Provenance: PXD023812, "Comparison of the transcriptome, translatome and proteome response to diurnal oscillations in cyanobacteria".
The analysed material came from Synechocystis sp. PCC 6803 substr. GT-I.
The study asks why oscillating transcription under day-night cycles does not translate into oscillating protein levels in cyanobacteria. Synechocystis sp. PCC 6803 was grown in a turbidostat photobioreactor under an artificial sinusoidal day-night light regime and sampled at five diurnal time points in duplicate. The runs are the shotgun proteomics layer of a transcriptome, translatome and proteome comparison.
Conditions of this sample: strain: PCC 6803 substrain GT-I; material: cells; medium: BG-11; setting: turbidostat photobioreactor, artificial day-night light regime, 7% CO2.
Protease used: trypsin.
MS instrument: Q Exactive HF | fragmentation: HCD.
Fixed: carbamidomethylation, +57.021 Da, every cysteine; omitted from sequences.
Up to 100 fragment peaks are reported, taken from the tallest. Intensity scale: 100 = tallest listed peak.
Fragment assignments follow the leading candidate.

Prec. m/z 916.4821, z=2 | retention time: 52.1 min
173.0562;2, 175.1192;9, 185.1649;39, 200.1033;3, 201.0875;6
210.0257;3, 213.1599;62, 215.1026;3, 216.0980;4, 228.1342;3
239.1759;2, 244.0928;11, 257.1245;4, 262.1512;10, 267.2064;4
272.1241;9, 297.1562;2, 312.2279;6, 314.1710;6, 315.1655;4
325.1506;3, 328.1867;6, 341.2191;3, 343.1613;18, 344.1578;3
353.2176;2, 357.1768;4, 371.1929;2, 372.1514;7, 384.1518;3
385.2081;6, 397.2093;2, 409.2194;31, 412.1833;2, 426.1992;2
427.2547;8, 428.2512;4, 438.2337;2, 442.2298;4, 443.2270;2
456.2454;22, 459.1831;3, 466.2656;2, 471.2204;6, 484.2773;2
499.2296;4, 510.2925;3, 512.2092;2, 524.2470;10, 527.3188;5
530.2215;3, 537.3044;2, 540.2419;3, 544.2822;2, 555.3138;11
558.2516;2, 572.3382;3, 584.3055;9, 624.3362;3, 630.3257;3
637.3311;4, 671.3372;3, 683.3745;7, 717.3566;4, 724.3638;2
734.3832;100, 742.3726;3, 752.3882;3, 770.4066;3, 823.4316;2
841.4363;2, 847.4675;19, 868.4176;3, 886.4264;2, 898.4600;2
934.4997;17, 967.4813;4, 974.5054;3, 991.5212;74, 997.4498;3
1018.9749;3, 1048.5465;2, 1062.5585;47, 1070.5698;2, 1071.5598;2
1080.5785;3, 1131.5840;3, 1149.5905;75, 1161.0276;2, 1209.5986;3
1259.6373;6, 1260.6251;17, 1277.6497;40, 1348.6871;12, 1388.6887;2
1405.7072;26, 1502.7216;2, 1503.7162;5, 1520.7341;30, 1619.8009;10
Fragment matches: 173.06 int(DG), 175.12 y1, 185.16 a2, 200.10 int(AQ), 213.16 b2, 215.10 int(VD), 216.10 int(QS), 244.09 int(DGA), 257.12 int(GAQ), 262.15 y2, 272.12 int(VDG), 312.23 b3, 328.19 int(LVD), 343.16 int(VDGA), 344.16 int(GAQS), 372.15 int(DGAQ), 385.21 int(LVDG), 409.22 y3, 427.25 b4, 466.27 b5-H2O, 484.28 b5, 524.25 y4, 527.32 a6, 537.30 b6-H2O, 555.31 b6, 630.33 y12-H2O^2, 637.33 y5, 683.37 b7, 717.36 y6-NH3, 734.38 y6, 752.39 b8-H2O, 770.41 b8, 823.43 b9-H2O, 841.44 b9, 847.47 y7, 898.46 b10, 934.50 y8, 967.48 b11-H2O, 991.52 y9, 1062.56 y10, 1080.58 b12-H2O, 1131.58 y11-H2O, 1149.59 y11, 1259.64 y12-H2O, 1260.63 y12-NH3, 1277.65 y12, 1348.69 y13, 1388.69 y14-NH3, 1405.71 y14, 1502.72 y15-H2O, 1503.72 y15-NH3, 1520.73 y15, 1619.80 y16
Proposed sequence: VLVDGAQSAGSLPLDFSR (99%)
Mods: none | Chemical formula: C80H130N22O27 | Cleavages seen: 16 of 17 | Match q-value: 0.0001 | Protein: Isopenicillin N epimerase (cefD, P73679) | Precursor neutral mass: 1830.950 Da | Residues the ladder does not order: V1-L2